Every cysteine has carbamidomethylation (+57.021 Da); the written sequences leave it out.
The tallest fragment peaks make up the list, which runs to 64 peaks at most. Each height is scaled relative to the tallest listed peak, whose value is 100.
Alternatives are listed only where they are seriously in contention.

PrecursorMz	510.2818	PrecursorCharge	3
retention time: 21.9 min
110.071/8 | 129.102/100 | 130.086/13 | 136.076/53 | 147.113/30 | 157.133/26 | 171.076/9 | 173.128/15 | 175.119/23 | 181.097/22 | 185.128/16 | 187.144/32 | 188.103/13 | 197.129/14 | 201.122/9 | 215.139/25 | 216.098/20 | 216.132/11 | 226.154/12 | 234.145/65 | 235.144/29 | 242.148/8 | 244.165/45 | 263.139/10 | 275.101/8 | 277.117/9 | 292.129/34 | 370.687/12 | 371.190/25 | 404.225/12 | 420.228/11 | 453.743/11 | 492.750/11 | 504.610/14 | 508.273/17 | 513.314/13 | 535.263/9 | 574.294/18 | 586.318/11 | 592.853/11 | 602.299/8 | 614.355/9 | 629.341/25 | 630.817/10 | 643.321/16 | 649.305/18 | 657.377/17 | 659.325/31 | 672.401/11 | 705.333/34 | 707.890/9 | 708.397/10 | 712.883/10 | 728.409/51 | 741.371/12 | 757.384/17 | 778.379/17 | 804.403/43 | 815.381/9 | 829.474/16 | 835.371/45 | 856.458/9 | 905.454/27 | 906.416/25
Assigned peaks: y1-H2O at 129.10, y1-NH3 at 130.09, y1 at 147.11, a2 at 188.10, b2 at 216.10, y2-H2O at 226.15, y2 at 244.17, prec-NH3^3 at 504.61, y11^2 at 592.85, y12^2 at 657.38, b7 at 757.38, y8 at 829.47
Peptide candidates:
1) NTENLKGTADKLPK (very strong)
Chemical formula: C65H113N19O23 | Calculated monoisotopic mass: 1527.8257 Da | Precursor mass error: -1.4 ppm | Taxon: Nasonia vitripennis | Residues the ladder does not order: N1-T2, N4-K6, T8-L12

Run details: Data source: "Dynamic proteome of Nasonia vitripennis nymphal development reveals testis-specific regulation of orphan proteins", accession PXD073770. The sample was sourced from Nasonia vitripennis. The proteins were cleaved with trypsin. Mass spectrometer used: Q Exactive HF.